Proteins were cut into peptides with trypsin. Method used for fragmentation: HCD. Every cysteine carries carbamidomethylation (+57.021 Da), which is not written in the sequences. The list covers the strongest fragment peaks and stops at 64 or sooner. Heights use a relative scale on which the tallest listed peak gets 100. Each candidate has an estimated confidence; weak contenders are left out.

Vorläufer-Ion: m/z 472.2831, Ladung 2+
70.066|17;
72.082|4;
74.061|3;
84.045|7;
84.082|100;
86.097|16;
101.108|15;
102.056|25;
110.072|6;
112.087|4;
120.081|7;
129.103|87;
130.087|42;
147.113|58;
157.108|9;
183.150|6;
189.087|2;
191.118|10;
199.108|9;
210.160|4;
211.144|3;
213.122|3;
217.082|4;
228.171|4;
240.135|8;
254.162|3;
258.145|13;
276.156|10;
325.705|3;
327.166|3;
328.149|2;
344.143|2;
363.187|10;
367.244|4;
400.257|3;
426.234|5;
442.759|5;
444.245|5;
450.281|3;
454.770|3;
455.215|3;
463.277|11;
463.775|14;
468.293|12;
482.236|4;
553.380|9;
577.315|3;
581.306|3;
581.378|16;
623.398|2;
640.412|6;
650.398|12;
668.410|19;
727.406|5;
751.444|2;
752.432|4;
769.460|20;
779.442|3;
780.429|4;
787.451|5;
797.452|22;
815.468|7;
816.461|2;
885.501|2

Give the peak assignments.
* 147.113 = y1 +K
* 276.156 = y2 +E
* 363.187 = y3 +S
* 577.315 = y5 +TL
* 787.451 = y7 +PL
* 254.162 = b2 +RP
* 367.244 = b3 +L
* 468.293 = b4 +T
* 581.378 = b5 +L
* 668.410 = b6 +S
* 797.452 = b7 +E
* 129.103 = y1-H2O
* 130.087 = y1-NH3
* 258.145 = y2-H2O
* 450.281 = b4-H2O
* 650.398 = b6-H2O
* 325.705 = b6-H2O 2+
* 779.442 = b7-H2O
* 780.429 = b7-NH3
* 553.380 = a5
* 640.412 = a6
* 769.460 = a7
* 463.277 = parent-H2O 2+
* 463.775 = parent-NH3 2+
* 183.150 = internal-PL-CO
* 189.087 = internal-SE-CO
* 211.144 = internal-PL
* 217.082 = internal-SE
* 70.066 = imm P
* 74.061 = imm T
* 84.045 = imm E-H2O
* 84.082 = imm K-NH3
* 86.097 = imm L/I
* 101.108 = imm K
* 102.056 = imm E
* 112.087 = imm R-NH3

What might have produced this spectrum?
{"RPLTLSEK": "99%"}

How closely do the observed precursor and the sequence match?
A theoretical m/z of 472.2822 puts the error at +1.9 ppm.

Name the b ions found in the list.
b2, b3, b4, b5, b6 and b7.

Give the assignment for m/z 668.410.
The peak at m/z 668.410 comes from b6, that is, the first 6 residues (RPLTLS), charge 1+.